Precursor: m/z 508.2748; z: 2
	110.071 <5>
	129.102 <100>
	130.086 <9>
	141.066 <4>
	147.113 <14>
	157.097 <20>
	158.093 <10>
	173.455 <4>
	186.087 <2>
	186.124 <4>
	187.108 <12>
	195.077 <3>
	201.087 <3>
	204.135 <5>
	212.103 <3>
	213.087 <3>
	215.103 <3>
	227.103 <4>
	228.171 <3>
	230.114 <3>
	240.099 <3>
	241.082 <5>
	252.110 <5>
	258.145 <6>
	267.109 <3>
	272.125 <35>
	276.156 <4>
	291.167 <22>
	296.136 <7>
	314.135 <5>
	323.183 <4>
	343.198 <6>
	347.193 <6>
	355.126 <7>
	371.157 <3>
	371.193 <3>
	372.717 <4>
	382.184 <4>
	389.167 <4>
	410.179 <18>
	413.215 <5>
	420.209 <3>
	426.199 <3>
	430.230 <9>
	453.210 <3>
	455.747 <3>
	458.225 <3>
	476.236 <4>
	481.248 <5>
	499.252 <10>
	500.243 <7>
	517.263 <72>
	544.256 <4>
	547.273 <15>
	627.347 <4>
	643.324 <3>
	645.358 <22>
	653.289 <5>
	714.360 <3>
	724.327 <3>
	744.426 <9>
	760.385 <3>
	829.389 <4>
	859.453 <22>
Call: GVDVKPESGK
Match probability: 99%
Could also be: none
Mods: none
Elemental formula: C43H74N12O16
Mass error: +0.5 ppm
Share of listed intensity explained: 69%
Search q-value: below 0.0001
Taxon: Fusobacterium nucleatum
Precursor neutral mass: 1014.535 Da
Residues the ladder does not order: G1-V2
Assigned peaks: y1 147.113 | y2 204.135 | y3 291.167 | y4 420.209 | y5 517.263 | y6 645.358 | y6++ 323.183 | y7 744.426 | y7++ 372.717 | y8 859.453 | y8++ 430.230 | b2 157.097 | b3 272.125 | b4 371.193 | y1-NH3 130.086 | y2-H2O 186.124 | y2-NH3 187.108 | y5-H2O 499.252 | y6-H2O 627.347 | a2 129.102 | a4 343.198 | VD internal 215.103 | PE internal 227.103 | VK internal 228.171 | PES internal 314.135 | PESG internal 371.157
Another precursor seems to contribute: QENVAEAEK (2+), giving y2 276.156 | y3 347.193 | y4 476.236 | y5 547.273 | y7 760.385

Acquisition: Species: Fusobacterium nucleatum subsp. nucleatum ATCC 23726. Sample details: strain: ATCC 23726; material: cells; genome: NZ_CP028109.1. The peptides come from proteins digested with trypsin. The measurements used Orbitrap Fusion as the mass spectrometer and HCD for fragmentation.